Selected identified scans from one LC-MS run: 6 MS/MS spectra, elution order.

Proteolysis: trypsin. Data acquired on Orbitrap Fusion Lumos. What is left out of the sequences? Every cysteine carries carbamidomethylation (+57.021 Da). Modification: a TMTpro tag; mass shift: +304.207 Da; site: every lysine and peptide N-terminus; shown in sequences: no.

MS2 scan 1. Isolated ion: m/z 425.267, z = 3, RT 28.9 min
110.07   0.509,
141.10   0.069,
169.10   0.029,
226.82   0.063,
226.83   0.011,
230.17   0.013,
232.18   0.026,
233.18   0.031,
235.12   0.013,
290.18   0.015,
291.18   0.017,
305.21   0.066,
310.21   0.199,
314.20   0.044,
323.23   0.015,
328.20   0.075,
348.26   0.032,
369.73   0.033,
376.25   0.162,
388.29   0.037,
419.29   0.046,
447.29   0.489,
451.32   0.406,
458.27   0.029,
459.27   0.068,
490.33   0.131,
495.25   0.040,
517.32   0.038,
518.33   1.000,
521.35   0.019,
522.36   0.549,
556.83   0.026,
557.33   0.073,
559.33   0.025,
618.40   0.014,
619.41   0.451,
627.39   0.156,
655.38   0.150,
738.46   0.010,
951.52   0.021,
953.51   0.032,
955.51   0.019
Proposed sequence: AAAHPAK
Assignment confidence: secure, 99%
Other possibilities: none in contention
Modifications: only the fixed ones
Molecular formula: C45[13C]14H98N12[15N]4O14
Bonds covered: 6 of 6
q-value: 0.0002
Ion assignments:
110.07   0.509 [H immonium],
141.10   0.069 [PA-CO internal],
169.10   0.029 [PA internal],
226.82   0.063 [unknown],
226.83   0.011 [unknown],
230.17   0.013 [unknown],
232.18   0.026 [unknown],
233.18   0.031 [unknown],
235.12   0.013 [HP internal],
290.18   0.015 [unknown],
291.18   0.017 [unknown],
305.21   0.066 [tag ion],
310.21   0.199 [y3++],
314.20   0.044 [unknown],
323.23   0.015 [unknown],
328.20   0.075 [b4++],
348.26   0.032 [a1],
369.73   0.033 [unknown],
376.25   0.162 [b1],
388.29   0.037 [unknown],
419.29   0.046 [a2],
447.29   0.489 [b2],
451.32   0.406 [y1],
458.27   0.029 [unknown],
459.27   0.068 [unknown],
490.33   0.131 [a3],
495.25   0.040 [unknown],
517.32   0.038 [unknown],
518.33   1.000 [b3],
521.35   0.019 [unknown],
522.36   0.549 [y2],
556.83   0.026 [unknown],
557.33   0.073 [unknown],
559.33   0.025 [unknown],
618.40   0.014 [unknown],
619.41   0.451 [y3],
627.39   0.156 [a4],
655.38   0.150 [b4],
738.46   0.010 [y4-H2O],
951.52   0.021 [unknown],
953.51   0.032 [unknown],
955.51   0.019 [unknown]

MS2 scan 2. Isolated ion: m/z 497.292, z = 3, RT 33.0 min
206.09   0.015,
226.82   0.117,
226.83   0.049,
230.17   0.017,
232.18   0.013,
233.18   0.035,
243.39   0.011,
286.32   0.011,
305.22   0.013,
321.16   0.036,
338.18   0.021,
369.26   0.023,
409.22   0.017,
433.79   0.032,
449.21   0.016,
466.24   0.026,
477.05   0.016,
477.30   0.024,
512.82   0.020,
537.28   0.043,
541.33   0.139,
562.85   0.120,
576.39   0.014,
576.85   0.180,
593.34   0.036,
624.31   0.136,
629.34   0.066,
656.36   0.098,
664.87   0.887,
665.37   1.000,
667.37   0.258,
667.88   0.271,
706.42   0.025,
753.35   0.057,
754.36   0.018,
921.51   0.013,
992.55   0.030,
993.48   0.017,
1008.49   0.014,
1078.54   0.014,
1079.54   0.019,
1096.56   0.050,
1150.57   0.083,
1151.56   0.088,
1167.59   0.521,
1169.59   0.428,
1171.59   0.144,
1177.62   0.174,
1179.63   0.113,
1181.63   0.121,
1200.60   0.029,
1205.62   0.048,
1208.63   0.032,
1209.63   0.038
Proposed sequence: KESAGAYR
Assignment confidence: probable, 90%
Other possibilities: none in contention
Modifications: only the fixed ones
Molecular formula: C53[13C]14H110N14[15N]4O19
Bonds covered: 6 of 7
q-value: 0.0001
Ion assignments:
206.09   0.015 [unknown],
226.82   0.117 [unknown],
226.83   0.049 [unknown],
230.17   0.017 [unknown],
232.18   0.013 [unknown],
233.18   0.035 [unknown],
243.39   0.011 [unknown],
286.32   0.011 [unknown],
305.22   0.013 [tag ion],
321.16   0.036 [y2-NH3],
338.18   0.021 [y2],
369.26   0.023 [b1++],
409.22   0.017 [y3],
433.79   0.032 [b2++],
449.21   0.016 [y4-NH3],
466.24   0.026 [y4],
477.05   0.016 [unknown],
477.30   0.024 [b3++],
512.82   0.020 [b4++],
537.28   0.043 [y5],
541.33   0.139 [b5++],
562.85   0.120 [unknown],
576.39   0.014 [unknown],
576.85   0.180 [b6++],
593.34   0.036 [unknown],
624.31   0.136 [y6],
629.34   0.066 [unknown],
656.36   0.098 [unknown],
664.87   0.887 [unknown],
665.37   1.000 [unknown],
667.37   0.258 [unknown],
667.88   0.271 [unknown],
706.42   0.025 [unknown],
753.35   0.057 [y7],
754.36   0.018 [unknown],
921.51   0.013 [unknown],
992.55   0.030 [unknown],
993.48   0.017 [unknown],
1008.49   0.014 [unknown],
1078.54   0.014 [unknown],
1079.54   0.019 [unknown],
1096.56   0.050 [unknown],
1150.57   0.083 [unknown],
1151.56   0.088 [unknown],
1167.59   0.521 [unknown],
1169.59   0.428 [unknown],
1171.59   0.144 [unknown],
1177.62   0.174 [unknown],
1179.63   0.113 [unknown],
1181.63   0.121 [unknown],
1200.60   0.029 [unknown],
1205.62   0.048 [unknown],
1208.63   0.032 [unknown],
1209.63   0.038 [unknown]

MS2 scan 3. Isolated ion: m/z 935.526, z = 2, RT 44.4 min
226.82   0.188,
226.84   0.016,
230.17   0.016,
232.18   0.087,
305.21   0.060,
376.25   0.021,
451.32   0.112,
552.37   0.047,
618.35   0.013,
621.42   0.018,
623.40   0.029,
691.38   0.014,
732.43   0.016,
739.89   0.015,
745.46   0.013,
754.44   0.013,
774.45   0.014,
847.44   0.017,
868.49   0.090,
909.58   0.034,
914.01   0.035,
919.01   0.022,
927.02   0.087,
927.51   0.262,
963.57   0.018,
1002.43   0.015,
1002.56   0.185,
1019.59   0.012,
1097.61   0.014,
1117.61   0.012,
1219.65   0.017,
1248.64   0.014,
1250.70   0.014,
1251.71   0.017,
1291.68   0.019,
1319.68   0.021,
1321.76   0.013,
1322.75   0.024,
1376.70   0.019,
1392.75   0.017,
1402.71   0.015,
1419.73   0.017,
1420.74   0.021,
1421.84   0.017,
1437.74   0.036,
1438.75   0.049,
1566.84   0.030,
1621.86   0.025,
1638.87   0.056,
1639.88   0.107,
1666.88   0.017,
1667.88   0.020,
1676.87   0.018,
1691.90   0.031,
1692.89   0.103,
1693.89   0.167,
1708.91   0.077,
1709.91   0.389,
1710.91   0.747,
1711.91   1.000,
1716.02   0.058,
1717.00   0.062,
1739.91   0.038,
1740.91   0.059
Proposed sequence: ANQRLDNMATK
Assignment confidence: probable, 90%
Other possibilities: none in contention
Modifications: only the fixed ones
Molecular formula: C66[13C]14H138N20[15N]4O24S
Bonds covered: 8 of 10
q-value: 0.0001
Ion assignments:
226.82   0.188 [unknown],
226.84   0.016 [unknown],
230.17   0.016 [unknown],
232.18   0.087 [unknown],
305.21   0.060 [tag ion],
376.25   0.021 [b1],
451.32   0.112 [y1],
552.37   0.047 [y2],
618.35   0.013 [b3],
621.42   0.018 [unknown],
623.40   0.029 [y3],
691.38   0.014 [unknown],
732.43   0.016 [unknown],
739.89   0.015 [unknown],
745.46   0.013 [unknown],
754.44   0.013 [y4],
774.45   0.014 [b4],
847.44   0.017 [unknown],
868.49   0.090 [y5],
909.58   0.034 [unknown],
914.01   0.035 [unknown],
919.01   0.022 [unknown],
927.02   0.087 [precursor-NH3++],
927.51   0.262 [unknown],
963.57   0.018 [unknown],
1002.43   0.015 [unknown],
1002.56   0.185 [b6],
1019.59   0.012 [unknown],
1097.61   0.014 [unknown],
1117.61   0.012 [unknown],
1219.65   0.017 [unknown],
1248.64   0.014 [unknown],
1250.70   0.014 [unknown],
1251.71   0.017 [unknown],
1291.68   0.019 [unknown],
1319.68   0.021 [unknown],
1321.76   0.013 [unknown],
1322.75   0.024 [unknown],
1376.70   0.019 [unknown],
1392.75   0.017 [unknown],
1402.71   0.015 [b10-NH3],
1419.73   0.017 [b10],
1420.74   0.021 [b10 13C],
1421.84   0.017 [unknown],
1437.74   0.036 [unknown],
1438.75   0.049 [unknown],
1566.84   0.030 [unknown],
1621.86   0.025 [unknown],
1638.87   0.056 [unknown],
1639.88   0.107 [unknown],
1666.88   0.017 [unknown],
1667.88   0.020 [unknown],
1676.87   0.018 [unknown],
1691.90   0.031 [unknown],
1692.89   0.103 [unknown],
1693.89   0.167 [unknown],
1708.91   0.077 [unknown],
1709.91   0.389 [unknown],
1710.91   0.747 [unknown],
1711.91   1.000 [unknown],
1716.02   0.058 [unknown],
1717.00   0.062 [unknown],
1739.91   0.038 [unknown],
1740.91   0.059 [unknown]

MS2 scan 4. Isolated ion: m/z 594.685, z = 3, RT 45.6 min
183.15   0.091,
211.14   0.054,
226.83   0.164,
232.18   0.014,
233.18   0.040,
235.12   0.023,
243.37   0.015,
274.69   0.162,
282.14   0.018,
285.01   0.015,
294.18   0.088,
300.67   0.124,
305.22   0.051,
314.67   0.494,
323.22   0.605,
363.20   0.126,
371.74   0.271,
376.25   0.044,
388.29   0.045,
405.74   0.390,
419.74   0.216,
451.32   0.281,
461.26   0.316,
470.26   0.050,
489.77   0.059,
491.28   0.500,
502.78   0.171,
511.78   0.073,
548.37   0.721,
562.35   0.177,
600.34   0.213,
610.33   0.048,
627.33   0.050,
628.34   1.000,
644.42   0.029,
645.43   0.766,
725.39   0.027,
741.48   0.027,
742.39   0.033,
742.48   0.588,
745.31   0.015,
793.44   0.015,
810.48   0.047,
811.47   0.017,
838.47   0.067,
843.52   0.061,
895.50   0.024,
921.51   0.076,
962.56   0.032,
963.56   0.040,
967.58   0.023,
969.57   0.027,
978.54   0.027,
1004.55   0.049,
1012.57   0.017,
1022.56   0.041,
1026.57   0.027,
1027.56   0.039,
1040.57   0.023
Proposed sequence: ADHPLTTPPPK
Assignment confidence: secure, 99%
Other possibilities: none in contention
Modifications: only the fixed ones
Molecular formula: C69[13C]14H134N16[15N]4O22
Bonds covered: 10 of 10
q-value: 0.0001
Ion assignments:
183.15   0.091 [PL-CO internal],
211.14   0.054 [PL internal],
226.83   0.164 [unknown],
232.18   0.014 [unknown],
233.18   0.040 [unknown],
235.12   0.023 [HP internal],
243.37   0.015 [unknown],
274.69   0.162 [y2++],
282.14   0.018 [unknown],
285.01   0.015 [unknown],
294.18   0.088 [unknown],
300.67   0.124 [unknown],
305.22   0.051 [tag ion],
314.67   0.494 [b3++],
323.22   0.605 [y3++],
363.20   0.126 [b4++],
371.74   0.271 [y4++],
376.25   0.044 [b1],
388.29   0.045 [unknown],
405.74   0.390 [unknown],
419.74   0.216 [b5++],
451.32   0.281 [y1],
461.26   0.316 [b6-H2O++],
470.26   0.050 [b6++],
489.77   0.059 [unknown],
491.28   0.500 [b2],
502.78   0.171 [unknown],
511.78   0.073 [b7-H2O++],
548.37   0.721 [y2],
562.35   0.177 [unknown],
600.34   0.213 [a3],
610.33   0.048 [b3-H2O],
627.33   0.050 [unknown],
628.34   1.000 [b3],
644.42   0.029 [unknown],
645.43   0.766 [y3],
725.39   0.027 [b4],
741.48   0.027 [unknown],
742.39   0.033 [unknown],
742.48   0.588 [y4],
745.31   0.015 [unknown],
793.44   0.015 [unknown],
810.48   0.047 [a5],
811.47   0.017 [unknown],
838.47   0.067 [b5],
843.52   0.061 [y5],
895.50   0.024 [unknown],
921.51   0.076 [b6-H2O],
962.56   0.032 [unknown],
963.56   0.040 [unknown],
967.58   0.023 [unknown],
969.57   0.027 [unknown],
978.54   0.027 [unknown],
1004.55   0.049 [unknown],
1012.57   0.017 [a7],
1022.56   0.041 [b7-H2O],
1026.57   0.027 [unknown],
1027.56   0.039 [unknown],
1040.57   0.023 [b7]

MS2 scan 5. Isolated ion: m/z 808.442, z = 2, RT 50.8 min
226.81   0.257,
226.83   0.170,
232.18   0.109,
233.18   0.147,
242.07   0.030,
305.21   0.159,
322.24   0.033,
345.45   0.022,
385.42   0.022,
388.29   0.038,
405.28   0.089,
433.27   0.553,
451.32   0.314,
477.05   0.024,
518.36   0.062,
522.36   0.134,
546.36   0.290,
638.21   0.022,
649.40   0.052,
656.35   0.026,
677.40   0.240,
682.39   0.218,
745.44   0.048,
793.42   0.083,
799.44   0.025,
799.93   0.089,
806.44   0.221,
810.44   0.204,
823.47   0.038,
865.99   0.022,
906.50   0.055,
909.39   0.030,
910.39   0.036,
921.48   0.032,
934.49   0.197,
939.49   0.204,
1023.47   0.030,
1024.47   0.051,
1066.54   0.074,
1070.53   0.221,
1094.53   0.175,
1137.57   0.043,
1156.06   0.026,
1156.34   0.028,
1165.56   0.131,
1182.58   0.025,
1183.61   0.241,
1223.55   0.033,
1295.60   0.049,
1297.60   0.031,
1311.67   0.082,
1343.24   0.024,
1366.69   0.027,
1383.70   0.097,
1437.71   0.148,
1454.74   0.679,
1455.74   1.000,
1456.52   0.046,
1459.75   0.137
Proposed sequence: QLMEQCAK
Assignment confidence: secure, 99%
Other possibilities: none in contention
Modifications: only the fixed ones
Molecular formula: C56[13C]14H120N14[15N]4O20S2
Bonds covered: 7 of 7
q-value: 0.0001
Ion assignments:
226.81   0.257 [unknown],
226.83   0.170 [unknown],
232.18   0.109 [unknown],
233.18   0.147 [unknown],
242.07   0.030 [unknown],
305.21   0.159 [tag ion],
322.24   0.033 [unknown],
345.45   0.022 [unknown],
385.42   0.022 [unknown],
388.29   0.038 [unknown],
405.28   0.089 [a1],
433.27   0.553 [b1],
451.32   0.314 [y1],
477.05   0.024 [unknown],
518.36   0.062 [a2],
522.36   0.134 [y2],
546.36   0.290 [b2],
638.21   0.022 [unknown],
649.40   0.052 [a3],
656.35   0.026 [unknown],
677.40   0.240 [b3],
682.39   0.218 [y3],
745.44   0.048 [unknown],
793.42   0.083 [y4-NH3],
799.44   0.025 [precursor-H2O++],
799.93   0.089 [precursor-NH3++],
806.44   0.221 [b4],
810.44   0.204 [y4],
823.47   0.038 [unknown],
865.99   0.022 [unknown],
906.50   0.055 [a5],
909.39   0.030 [unknown],
910.39   0.036 [unknown],
921.48   0.032 [y5-H2O],
934.49   0.197 [b5],
939.49   0.204 [y5],
1023.47   0.030 [unknown],
1024.47   0.051 [unknown],
1066.54   0.074 [a6],
1070.53   0.221 [y6],
1094.53   0.175 [b6],
1137.57   0.043 [a7],
1156.06   0.026 [unknown],
1156.34   0.028 [unknown],
1165.56   0.131 [b7],
1182.58   0.025 [unknown],
1183.61   0.241 [y7],
1223.55   0.033 [unknown],
1295.60   0.049 [unknown],
1297.60   0.031 [unknown],
1311.67   0.082 [unknown],
1343.24   0.024 [unknown],
1366.69   0.027 [unknown],
1383.70   0.097 [unknown],
1437.71   0.148 [unknown],
1454.74   0.679 [unknown],
1455.74   1.000 [unknown],
1456.52   0.046 [unknown],
1459.75   0.137 [unknown]

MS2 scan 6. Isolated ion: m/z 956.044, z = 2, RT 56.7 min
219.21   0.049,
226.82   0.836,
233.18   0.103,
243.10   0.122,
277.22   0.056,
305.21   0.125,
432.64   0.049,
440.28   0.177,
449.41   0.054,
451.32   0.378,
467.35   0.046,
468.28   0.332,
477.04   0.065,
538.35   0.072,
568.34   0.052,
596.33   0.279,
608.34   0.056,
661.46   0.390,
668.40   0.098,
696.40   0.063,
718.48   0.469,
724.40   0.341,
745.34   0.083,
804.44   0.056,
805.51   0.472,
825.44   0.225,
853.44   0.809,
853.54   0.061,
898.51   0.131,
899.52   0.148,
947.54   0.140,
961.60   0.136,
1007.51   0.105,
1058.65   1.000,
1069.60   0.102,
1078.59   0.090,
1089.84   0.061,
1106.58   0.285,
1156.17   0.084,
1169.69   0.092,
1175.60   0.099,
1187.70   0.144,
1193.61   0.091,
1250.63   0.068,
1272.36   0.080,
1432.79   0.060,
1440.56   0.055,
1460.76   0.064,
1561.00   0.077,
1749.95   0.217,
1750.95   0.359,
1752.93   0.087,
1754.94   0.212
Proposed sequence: YQQEPGVSGPLK
Assignment confidence: secure, 99%
Other possibilities: none in contention
Modifications: only the fixed ones
Molecular formula: C74[13C]14H141N17[15N]4O25
Bonds covered: 10 of 11
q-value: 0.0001
Ion assignments:
219.21   0.049 [unknown],
226.82   0.836 [unknown],
233.18   0.103 [unknown],
243.10   0.122 [unknown],
277.22   0.056 [unknown],
305.21   0.125 [tag ion],
432.64   0.049 [unknown],
440.28   0.177 [a1],
449.41   0.054 [unknown],
451.32   0.378 [y1],
467.35   0.046 [unknown],
468.28   0.332 [b1],
477.04   0.065 [unknown],
538.35   0.072 [unknown],
568.34   0.052 [a2],
596.33   0.279 [b2],
608.34   0.056 [unknown],
661.46   0.390 [y3],
668.40   0.098 [unknown],
696.40   0.063 [a3],
718.48   0.469 [y4],
724.40   0.341 [b3],
745.34   0.083 [unknown],
804.44   0.056 [unknown],
805.51   0.472 [y5],
825.44   0.225 [a4],
853.44   0.809 [b4],
853.54   0.061 [unknown],
898.51   0.131 [unknown],
899.52   0.148 [unknown],
947.54   0.140 [precursor-NH3++],
961.60   0.136 [y7],
1007.51   0.105 [b6],
1058.65   1.000 [y8],
1069.60   0.102 [unknown],
1078.59   0.090 [unknown],
1089.84   0.061 [unknown],
1106.58   0.285 [b7],
1156.17   0.084 [unknown],
1169.69   0.092 [y9-H2O],
1175.60   0.099 [b8-H2O],
1187.70   0.144 [y9],
1193.61   0.091 [b8],
1250.63   0.068 [b9],
1272.36   0.080 [unknown],
1432.79   0.060 [unknown],
1440.56   0.055 [unknown],
1460.76   0.064 [b11],
1561.00   0.077 [unknown],
1749.95   0.217 [unknown],
1750.95   0.359 [unknown],
1752.93   0.087 [unknown],
1754.94   0.212 [unknown]